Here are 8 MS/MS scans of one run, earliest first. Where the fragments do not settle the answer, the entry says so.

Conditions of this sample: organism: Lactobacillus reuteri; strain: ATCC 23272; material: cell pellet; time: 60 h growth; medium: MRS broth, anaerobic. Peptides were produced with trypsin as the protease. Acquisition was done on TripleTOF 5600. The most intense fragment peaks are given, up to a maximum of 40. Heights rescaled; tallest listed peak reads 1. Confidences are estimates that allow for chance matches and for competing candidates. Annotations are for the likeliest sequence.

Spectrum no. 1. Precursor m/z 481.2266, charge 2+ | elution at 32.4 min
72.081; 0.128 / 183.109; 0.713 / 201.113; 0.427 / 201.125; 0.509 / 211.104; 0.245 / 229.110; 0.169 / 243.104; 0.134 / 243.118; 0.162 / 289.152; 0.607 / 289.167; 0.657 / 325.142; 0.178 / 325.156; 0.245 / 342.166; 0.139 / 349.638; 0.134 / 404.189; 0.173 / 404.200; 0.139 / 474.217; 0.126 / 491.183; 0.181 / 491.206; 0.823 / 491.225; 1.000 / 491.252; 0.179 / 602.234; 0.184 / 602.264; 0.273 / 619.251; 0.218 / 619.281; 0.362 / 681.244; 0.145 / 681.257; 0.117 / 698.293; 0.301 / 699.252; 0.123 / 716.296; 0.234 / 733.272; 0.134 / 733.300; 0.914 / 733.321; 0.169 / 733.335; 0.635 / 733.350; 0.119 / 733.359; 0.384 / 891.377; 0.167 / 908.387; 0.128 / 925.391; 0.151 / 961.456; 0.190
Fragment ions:
y2+: 289.17
y3+: 404.19
y4+: 491.23
y5+: 619.28
y6+: 733.32
b2+: 229.11
y5-NH3+: 602.26
y6-NH3+: 716.30
b2-H2O+: 211.10
b3-H2O+: 325.16
a2+: 201.13
imm. V: 72.08
Leading candidate: EVNQSDNR, probability 0.99
Theoretical neutral mass: 960.4261 Da
Cleavages seen: 5 of 7

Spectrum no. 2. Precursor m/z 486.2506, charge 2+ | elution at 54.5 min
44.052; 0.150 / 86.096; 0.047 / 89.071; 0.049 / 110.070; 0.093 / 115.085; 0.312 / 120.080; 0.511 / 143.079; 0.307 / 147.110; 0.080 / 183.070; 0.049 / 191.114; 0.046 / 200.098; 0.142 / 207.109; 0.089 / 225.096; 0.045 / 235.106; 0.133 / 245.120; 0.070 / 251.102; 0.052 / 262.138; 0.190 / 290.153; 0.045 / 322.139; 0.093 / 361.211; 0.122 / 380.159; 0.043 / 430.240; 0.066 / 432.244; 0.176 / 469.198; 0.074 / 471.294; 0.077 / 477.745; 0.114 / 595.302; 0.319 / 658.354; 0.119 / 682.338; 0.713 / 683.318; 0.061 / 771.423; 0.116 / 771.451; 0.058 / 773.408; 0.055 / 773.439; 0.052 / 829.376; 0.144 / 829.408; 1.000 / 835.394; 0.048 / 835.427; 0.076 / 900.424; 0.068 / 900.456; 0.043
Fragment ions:
y1+: 147.11
y2+: 262.14
y3+: 361.21
y4+: 432.24
y5+: 595.30
y6+: 682.34
y7+: 829.41
y8+: 900.46
b2+: 143.08
b3+: 290.15
y2-NH3+: 245.12
a2+: 115.09
precursor-NH3++: 477.75
int(FS-CO): 207.11
int(FS): 235.11
int(SY): 251.10
int(SYA): 322.14
imm. F: 120.08
Leading candidate: AAFSYAVDK, probability 0.99
Theoretical neutral mass: 970.4760 Da
Cleavages seen: 8 of 8

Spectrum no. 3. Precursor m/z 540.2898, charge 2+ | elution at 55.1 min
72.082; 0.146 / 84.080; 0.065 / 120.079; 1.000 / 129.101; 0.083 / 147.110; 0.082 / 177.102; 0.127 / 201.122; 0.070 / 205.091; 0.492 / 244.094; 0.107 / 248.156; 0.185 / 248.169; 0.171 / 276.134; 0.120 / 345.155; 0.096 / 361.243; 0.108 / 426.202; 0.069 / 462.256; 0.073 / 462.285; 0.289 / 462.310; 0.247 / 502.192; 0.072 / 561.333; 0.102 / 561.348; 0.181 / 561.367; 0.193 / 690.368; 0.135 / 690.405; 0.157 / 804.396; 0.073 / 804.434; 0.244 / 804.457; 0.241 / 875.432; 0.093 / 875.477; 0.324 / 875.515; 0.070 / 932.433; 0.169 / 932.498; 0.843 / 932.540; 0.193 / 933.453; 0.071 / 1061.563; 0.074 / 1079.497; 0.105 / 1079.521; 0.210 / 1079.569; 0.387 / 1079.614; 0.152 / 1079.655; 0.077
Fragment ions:
y1+: 147.11
y2+: 248.16
y3+: 361.24
y4+: 462.29
y5+: 561.37
y6+: 690.41
y7+: 804.46
y8+: 875.48
y9+: 932.50
b2+: 205.09
b3+: 276.13
b9+: 933.45
y1-H2O+: 129.10
b5-NH3+: 502.19
a2+: 177.10
precursor+: 1079.57
int(VT): 201.12
int(NE): 244.09
imm. V: 72.08
imm. K-NH3: 84.08
imm. F: 120.08
Leading candidate: FGANEVTLTK, probability 0.99
Theoretical neutral mass: 1078.5659 Da
Cleavages seen: 9 of 9

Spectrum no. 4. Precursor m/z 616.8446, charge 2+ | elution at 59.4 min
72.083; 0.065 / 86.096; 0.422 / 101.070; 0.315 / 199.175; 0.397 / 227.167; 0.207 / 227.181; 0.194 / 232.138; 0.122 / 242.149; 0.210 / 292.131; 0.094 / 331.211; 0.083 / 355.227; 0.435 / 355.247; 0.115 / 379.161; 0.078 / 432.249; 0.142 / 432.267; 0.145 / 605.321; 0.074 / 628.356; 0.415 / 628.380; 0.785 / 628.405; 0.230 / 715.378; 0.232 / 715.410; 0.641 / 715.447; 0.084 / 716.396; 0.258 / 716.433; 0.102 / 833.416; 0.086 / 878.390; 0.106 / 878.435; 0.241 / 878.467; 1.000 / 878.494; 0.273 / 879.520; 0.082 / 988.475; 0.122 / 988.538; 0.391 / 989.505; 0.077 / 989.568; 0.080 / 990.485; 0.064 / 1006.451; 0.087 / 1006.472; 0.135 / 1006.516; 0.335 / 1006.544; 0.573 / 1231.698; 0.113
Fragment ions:
y2+: 232.14
y3+: 331.21
y4+: 432.25
y6+: 628.38
y7+: 715.41
y8+: 878.47
y9+: 1006.54
b2+: 227.18
b3+: 355.23
b5+: 605.32
y9-H2O+: 988.54
y9-NH3+: 989.51
a2+: 199.18
int(LQ): 242.15
int(QY): 292.13
int(QYS): 379.16
imm. V: 72.08
imm. L/I: 86.10
imm. Q: 101.07
Leading candidate: ILQYSPVTVGR, probability 0.99
Theoretical neutral mass: 1231.6925 Da
Cleavages seen: 7 of 10

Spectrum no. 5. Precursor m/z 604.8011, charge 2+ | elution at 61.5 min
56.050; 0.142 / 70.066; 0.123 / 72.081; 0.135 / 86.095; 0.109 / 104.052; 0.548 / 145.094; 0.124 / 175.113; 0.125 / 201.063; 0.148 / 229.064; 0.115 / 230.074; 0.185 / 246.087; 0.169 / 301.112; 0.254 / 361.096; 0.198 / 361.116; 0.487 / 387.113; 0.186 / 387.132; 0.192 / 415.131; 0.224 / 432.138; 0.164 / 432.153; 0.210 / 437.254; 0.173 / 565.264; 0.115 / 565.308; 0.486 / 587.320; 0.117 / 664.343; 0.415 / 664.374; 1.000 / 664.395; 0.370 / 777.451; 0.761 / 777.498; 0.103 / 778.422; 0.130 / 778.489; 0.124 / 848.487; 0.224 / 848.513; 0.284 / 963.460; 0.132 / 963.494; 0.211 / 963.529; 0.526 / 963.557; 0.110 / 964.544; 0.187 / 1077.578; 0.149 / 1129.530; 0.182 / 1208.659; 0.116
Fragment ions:
y1+: 175.11
y3+: 437.25
y4+: 565.31
y5+: 664.37
y6+: 777.45
y7+: 848.49
y8+: 963.53
y9+: 1077.58
b2+: 246.09
b3+: 361.12
b4+: 432.15
b2-NH3+: 229.06
b4-NH3+: 415.13
int(ND): 230.07
int(NDA): 301.11
imm. V: 72.08
imm. L/I: 86.10
imm. M: 104.05
y8+ iso1: 964.54
Leading candidate: MNDAIVQYVR, probability 0.99
Theoretical neutral mass: 1207.6019 Da
Cleavages seen: 8 of 9

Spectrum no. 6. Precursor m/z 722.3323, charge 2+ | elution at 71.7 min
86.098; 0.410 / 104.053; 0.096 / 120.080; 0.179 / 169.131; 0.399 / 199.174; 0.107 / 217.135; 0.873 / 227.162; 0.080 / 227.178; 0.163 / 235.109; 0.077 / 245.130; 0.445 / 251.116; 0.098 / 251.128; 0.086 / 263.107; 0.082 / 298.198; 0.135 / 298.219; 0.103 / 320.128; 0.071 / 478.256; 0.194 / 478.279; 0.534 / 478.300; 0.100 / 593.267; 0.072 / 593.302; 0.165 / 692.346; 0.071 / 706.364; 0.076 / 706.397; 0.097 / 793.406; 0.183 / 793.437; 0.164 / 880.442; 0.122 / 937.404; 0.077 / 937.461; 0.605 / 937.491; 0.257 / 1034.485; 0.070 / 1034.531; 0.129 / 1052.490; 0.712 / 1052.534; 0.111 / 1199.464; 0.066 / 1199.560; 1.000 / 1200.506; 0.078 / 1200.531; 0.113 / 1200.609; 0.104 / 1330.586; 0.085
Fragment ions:
y4+: 478.28
y5+: 593.30
y6+: 706.40
y7+: 793.41
y8+: 880.44
y9+: 937.46
y10+: 1052.49
y11+: 1199.56
y12+: 1330.59
b2+: 245.13
y10-H2O+: 1034.49
a2+: 217.14
imm. L/I: 86.10
imm. M: 104.05
imm. F: 120.08
Leading candidate: IMFDGSSIDGFVR, probability 0.99
Theoretical neutral mass: 1442.6864 Da
Cleavages seen: 9 of 12

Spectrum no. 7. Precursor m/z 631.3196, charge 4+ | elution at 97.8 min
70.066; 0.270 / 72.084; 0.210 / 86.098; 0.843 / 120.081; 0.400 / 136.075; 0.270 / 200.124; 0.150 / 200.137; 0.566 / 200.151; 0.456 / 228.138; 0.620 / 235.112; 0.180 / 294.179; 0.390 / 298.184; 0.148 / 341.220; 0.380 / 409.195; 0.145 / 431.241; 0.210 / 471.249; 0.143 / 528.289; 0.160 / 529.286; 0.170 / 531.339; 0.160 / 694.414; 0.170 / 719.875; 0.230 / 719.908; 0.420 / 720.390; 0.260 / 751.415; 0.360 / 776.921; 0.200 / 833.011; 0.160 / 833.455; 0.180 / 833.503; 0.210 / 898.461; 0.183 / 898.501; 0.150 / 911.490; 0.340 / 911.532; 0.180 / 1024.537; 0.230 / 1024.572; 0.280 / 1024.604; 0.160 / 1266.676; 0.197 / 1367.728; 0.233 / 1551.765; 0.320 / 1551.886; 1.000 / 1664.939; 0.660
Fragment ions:
y5+: 531.34
y6+: 694.41
y7+: 751.42
y8+: 898.46
y13-NH3++: 719.88
imm. P: 70.07
imm. V: 72.08
imm. L/I: 86.10
imm. F: 120.08
imm. Y: 136.08
Leading candidate: GNAQLIHSFVPLSEMFGYATALR, probability 0.60
Probable second peptide in the scan: NLILATGSRPVEIPHFK/3 at m/z 631.35, with b2+ 228.14, y2+ 294.18, b3+ 341.22, y3+ 431.24, y4+ 528.29, y12+ 1367.73, y15+ 1664.94

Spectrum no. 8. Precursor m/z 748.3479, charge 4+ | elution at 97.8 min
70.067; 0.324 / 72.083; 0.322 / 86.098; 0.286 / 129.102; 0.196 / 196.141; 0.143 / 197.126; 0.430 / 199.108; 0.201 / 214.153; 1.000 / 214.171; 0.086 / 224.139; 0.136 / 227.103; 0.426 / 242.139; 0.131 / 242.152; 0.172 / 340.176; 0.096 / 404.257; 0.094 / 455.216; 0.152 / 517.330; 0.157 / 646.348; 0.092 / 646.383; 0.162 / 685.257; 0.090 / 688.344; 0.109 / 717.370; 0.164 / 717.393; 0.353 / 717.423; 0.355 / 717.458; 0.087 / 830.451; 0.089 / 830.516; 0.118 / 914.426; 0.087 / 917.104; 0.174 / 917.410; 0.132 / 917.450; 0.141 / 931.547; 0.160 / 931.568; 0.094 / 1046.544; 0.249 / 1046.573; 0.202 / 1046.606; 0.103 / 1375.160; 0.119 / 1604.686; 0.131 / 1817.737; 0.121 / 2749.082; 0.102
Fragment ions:
y3+: 404.26
y4+: 517.33
y5+: 646.38
y6+: 717.42
y7+: 830.52
y8+: 931.55
y9+: 1046.57
y24++: 1375.16
y24+++: 917.10
b2+: 242.15
y1-H2O+: 129.10
b2-H2O+: 224.14
b16-H2O++: 914.43
a2+: 214.15
int(PE-CO): 199.11
int(PE): 227.10
int(PELD): 455.22
imm. P: 70.07
imm. V: 72.08
imm. L/I: 86.10
y24+++ iso1: 917.45
Leading candidate: QLPELDDDFAKDVDEDVDTLAELKEK, probability 0.90
Theoretical neutral mass: 2989.4292 Da
Cleavages seen: 8 of 25